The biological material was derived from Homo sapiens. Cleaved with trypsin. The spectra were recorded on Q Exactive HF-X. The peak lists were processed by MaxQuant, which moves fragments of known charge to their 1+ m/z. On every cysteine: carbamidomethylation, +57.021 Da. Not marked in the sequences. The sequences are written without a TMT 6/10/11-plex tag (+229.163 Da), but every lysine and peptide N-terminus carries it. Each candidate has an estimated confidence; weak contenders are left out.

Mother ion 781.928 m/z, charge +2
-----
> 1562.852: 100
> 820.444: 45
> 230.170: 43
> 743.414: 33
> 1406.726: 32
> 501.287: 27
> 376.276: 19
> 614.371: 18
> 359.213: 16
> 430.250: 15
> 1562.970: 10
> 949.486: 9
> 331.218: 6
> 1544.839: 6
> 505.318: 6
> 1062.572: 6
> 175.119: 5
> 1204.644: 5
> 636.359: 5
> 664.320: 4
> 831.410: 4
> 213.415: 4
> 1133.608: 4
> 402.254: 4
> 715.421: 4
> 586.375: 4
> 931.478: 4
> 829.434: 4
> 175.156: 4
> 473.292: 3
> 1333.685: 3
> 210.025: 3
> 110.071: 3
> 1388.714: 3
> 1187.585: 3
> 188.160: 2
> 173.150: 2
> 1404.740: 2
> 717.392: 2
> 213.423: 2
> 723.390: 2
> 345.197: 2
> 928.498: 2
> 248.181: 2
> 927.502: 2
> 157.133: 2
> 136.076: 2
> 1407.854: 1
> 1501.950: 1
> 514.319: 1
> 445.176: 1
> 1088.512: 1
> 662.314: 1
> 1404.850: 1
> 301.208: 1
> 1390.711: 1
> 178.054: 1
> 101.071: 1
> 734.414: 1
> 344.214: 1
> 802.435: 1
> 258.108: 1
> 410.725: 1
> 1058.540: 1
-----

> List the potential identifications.
EAALEPSMEK
Reliability: 99%

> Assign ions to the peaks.
* 230.170 = intact tag
* 331.218 = a1
* 359.213 = b1
* 376.276 = y1
* 402.254 = a2
* 410.725 = y5++
* 430.250 = b2
* 445.176 = int. EPSM
* 473.292 = a3
* 501.287 = b3
* 505.318 = y2
* 586.375 = a4
* 614.371 = b4
* 636.359 = y3
* 715.421 = a5
* 723.390 = y4
* 743.414 = b5
* 802.435 = y5-H2O
* 820.444 = y5
* 927.502 = b7
* 928.498 = b7 iso1
* 931.478 = y6-H2O
* 949.486 = y6
* 1058.540 = b8
* 1062.572 = y7
* 1133.608 = y8
* 1187.585 = b9
* 1204.644 = y9
* 1562.852 = precursor

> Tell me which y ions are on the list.
y1, y2, y3, y4, y5, y6, y7, y8 and y9.

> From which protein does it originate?
Growth hormone-inducible transmembrane protein (GHITM, Q9H3K2), residues 64 to 73.

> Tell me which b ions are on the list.
b1, b2, b3, b4, b5, b7, b8 and b9.